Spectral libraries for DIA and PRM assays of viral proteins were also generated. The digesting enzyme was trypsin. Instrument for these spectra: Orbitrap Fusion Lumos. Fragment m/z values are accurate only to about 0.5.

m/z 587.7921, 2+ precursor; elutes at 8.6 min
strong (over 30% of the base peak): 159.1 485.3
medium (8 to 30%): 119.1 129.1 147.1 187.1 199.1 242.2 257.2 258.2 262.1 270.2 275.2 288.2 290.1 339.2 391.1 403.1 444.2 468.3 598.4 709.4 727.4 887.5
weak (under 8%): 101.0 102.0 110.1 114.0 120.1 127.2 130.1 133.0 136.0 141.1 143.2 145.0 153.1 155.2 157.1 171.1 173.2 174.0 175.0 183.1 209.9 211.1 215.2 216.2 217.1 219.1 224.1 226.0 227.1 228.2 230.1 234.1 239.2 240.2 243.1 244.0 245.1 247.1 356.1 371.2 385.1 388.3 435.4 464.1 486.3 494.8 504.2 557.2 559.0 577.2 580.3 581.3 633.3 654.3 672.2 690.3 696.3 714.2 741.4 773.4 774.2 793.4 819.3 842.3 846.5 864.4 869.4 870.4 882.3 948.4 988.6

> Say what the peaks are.
147.1 y1, 275.2 y2, 388.3 y3, 485.3 y4, 598.4 y5, 727.4 y6, 887.5 y7, 444.2 y7^2, 494.8 y8^2, 187.1 b2, 288.2 b3, 577.2 b5, 129.1 y1-H2O, 257.2 y2-H2O, 258.2 y2-NH3, 371.2 y3-NH3, 468.3 y4-NH3, 709.4 y6-H2O, 870.4 y7-NH3, 270.2 b3-H2O, 672.2 b6-H2O, 159.1 a2, 486.3 y4 13C

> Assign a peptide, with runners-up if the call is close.
  DATC[Carbamidomethyl]ELPLQK (confident, 99%)

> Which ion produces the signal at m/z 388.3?
Peak m/z 388.3 -> y3: the last 3 residues (LQK), charge 1+.

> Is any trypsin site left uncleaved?
It has none.

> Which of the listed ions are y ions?
y1, y2, y3, y4, y5, y6, y7 and y8.